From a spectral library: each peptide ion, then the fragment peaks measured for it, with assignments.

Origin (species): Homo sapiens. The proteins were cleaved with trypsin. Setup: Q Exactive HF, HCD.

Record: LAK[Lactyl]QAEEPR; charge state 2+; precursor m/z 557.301
202.155 5
214.316 13
218.150 25
244.166 11
247.109 6
255.144 19 y2-17
272.172 100 y2
288.615 5
293.114 15
301.153 5 y5^2
329.184 23 int K[Lactyl]Q
357.244 5 a3
365.147 5
385.200 4
385.246 35 b3
400.219 11 int AK[Lactyl]Q
401.213 17 y3
415.622 5
447.722 9
448.216 7
454.396 5
465.236 14 y7^2
501.267 8
530.256 28 y4
532.248 6
572.301 12
584.564 6
601.295 86 y5
658.305 5
695.312 7
711.337 17 y6-18
712.332 26 y6-17
729.218 7
729.355 84 y6
873.424 12
882.073 5
929.474 38 y7
1000.506 15 y8
Match confidence: strong

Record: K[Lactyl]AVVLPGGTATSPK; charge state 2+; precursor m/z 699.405
212.102 3 int PGG
214.757 3
225.043 3
239.095 4
244.166 42 y2
255.135 3 b2-17
270.181 7 int AVV
272.161 46 b2
314.208 4
331.198 7 y3
343.233 6 a3
371.229 82 b3
383.264 4 int AVVL
384.189 3 int PGGTA
385.244 5
408.216 5 y9^2
413.275 5
432.245 5 y4
439.291 5
442.302 6 a4
467.224 3
470.300 15 b4
471.296 3
484.315 12
485.233 3 int PGGTAT
536.250 5
538.361 3
554.258 9
572.268 6
583.382 6 b5
584.550 3
661.349 4 y7
718.368 6 y8
797.411 5 y9-18
815.428 100 y9
928.510 26 y10
1027.585 21 y11
1126.648 13 y12
1197.681 3 y13
1198.687 4 y13 iso1
Match confidence: strong